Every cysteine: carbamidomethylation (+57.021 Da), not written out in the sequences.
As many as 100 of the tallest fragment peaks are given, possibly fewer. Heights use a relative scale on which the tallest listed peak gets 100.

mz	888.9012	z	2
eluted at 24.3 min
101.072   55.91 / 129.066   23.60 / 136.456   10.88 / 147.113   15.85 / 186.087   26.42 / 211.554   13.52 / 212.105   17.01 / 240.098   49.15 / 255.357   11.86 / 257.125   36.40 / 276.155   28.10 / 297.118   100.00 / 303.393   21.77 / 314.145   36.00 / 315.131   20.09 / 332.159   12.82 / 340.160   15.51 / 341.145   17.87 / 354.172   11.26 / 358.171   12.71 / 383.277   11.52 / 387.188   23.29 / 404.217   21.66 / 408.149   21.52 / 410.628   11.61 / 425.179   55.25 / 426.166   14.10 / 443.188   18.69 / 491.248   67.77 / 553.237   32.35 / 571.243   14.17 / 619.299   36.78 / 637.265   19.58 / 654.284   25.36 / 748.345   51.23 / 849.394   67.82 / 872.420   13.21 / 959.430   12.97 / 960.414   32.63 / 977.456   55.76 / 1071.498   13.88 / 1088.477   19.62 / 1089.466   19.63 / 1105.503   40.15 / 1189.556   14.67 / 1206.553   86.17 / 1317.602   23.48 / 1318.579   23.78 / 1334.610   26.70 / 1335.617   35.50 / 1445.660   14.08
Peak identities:
- 147.113: y1 +K
- 276.155: y2 +E
- 404.217: y3 +Q
- 491.248: y4 +S
- 619.299: y5 +Q
- 748.345: y6 +E
- 849.394: y7 +T
- 977.456: y8 +Q
- 1105.503: y9 +Q
- 1206.553: y10 +T
- 1334.610: y11 +Q
- 315.131: b3 +EGQ
- 443.188: b4 +Q
- 571.243: b5 +Q
- 387.188: y3-NH3
- 959.430: y8-H2O
- 960.414: y8-NH3
- 1088.477: y9-NH3
- 1189.556: y10-NH3
- 1317.602: y11-NH3
- 1445.660: y12-NH3
- 297.118: b3-H2O
- 425.179: b4-H2O
- 426.166: b4-NH3
- 553.237: b5-H2O
- 654.284: b6-H2O
- 186.087: GQ internal
- 257.125: QQ internal
- 314.145: GQQ internal
- 340.160: QQT-H2O internal
- 358.171: QQT internal
- 101.072: Imm-Q
- 1335.617: y11 iso1
Suggested sequence: EGQQQTQQTEQSQEK, 0.99
Modifications: none
Formula: C69H113N23O32
Mass error: -2.4 ppm
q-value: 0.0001

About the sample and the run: Digestion was done with trypsin. The peptide ions were fragmented by HCD; the mass spectrometer was Q Exactive.